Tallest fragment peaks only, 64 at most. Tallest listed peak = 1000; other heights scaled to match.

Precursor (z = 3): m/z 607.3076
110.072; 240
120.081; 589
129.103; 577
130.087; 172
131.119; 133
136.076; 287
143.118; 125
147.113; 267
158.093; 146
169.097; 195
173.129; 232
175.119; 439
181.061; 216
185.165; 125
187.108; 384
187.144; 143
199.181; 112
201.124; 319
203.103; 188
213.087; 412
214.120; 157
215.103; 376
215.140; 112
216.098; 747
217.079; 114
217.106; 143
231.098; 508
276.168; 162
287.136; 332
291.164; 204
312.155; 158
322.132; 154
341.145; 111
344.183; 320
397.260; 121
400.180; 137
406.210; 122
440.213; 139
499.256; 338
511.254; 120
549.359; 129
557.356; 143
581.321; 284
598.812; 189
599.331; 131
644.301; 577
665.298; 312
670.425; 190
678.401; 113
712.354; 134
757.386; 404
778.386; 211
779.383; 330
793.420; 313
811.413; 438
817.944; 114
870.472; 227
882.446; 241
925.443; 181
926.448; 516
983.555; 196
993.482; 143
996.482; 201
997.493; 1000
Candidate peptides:
- VDVNAPDVQAPDW[Oxidation]HLK, tentative, 40%
- something else, tentative, 60%
Measured neutral mass: 1818.901 Da
Assignments: 129.103 -> y1-H2O, 811.413 -> y6, 187.108 -> a2, 215.103 -> b2, 499.256 -> b5, 581.321 -> y4-H2O, 147.113 -> y1, 882.446 -> y7, 110.072 -> Imm-H, 130.087 -> y1-NH3, 993.482 -> y8-NH3, 599.331 -> y4, 406.210 -> y6^2, 397.260 -> y3

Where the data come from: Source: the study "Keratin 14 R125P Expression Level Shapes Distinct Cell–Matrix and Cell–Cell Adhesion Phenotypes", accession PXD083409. The biological material was derived from Homo sapiens. Experimental condition: material: integrin adhesion complexes from keratinocytes; time: 72 h culture; extract: DTBP-crosslinked integrin adhesion complex isolation, in-gel trypsin digestion. Digestion of the proteins employed trypsin. Measurements were performed with Q Exactive HF as the instrument.